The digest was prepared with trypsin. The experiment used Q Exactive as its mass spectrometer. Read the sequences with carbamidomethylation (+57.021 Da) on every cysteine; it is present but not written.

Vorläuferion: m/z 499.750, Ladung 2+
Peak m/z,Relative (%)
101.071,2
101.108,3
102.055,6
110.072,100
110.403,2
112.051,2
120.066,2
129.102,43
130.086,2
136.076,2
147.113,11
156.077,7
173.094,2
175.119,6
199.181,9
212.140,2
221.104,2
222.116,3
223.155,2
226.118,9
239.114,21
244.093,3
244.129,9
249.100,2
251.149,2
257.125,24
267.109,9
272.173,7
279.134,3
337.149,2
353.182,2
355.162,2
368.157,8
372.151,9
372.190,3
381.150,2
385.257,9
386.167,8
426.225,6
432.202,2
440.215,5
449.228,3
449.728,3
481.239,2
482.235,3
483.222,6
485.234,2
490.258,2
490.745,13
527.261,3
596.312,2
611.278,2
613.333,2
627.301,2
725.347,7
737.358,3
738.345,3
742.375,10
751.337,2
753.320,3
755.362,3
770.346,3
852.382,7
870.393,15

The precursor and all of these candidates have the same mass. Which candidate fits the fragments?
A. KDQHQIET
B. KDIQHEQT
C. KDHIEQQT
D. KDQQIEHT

KDQQIEHT, option D. How many b and y ions does each candidate match? 8 for A, 5 for B, 5 for C and 11 for D.

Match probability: 99%
Fragment annotation: 101.071: imm(Q); 101.108: a1; 102.055: y1-H2O; 110.072: imm(H); 120.066: y1; 226.118: b2-H2O; 239.114: y2-H2O; 244.093: internal-DQ; 244.129: b2; 249.100: internal-EH-H2O; 257.125: y2; 267.109: internal-EH; 355.162: b3-NH3; 368.157: y3-H2O; 372.151: internal-DQQ; 372.190: b3; 386.167: y3; 440.215: b7++; 481.239: y4-H2O; 482.235: b4-H2O; 483.222: b4-NH3; 485.234: internal-DQQI; 490.745: prec-H2O++; 596.312: b5-NH3; 613.333: b5; 627.301: y5; 725.347: b6-NH3; 737.358: y6-H2O; 738.345: y6-NH3; 742.375: b6; 755.362: y6; 852.382: y7-H2O; 870.393: y7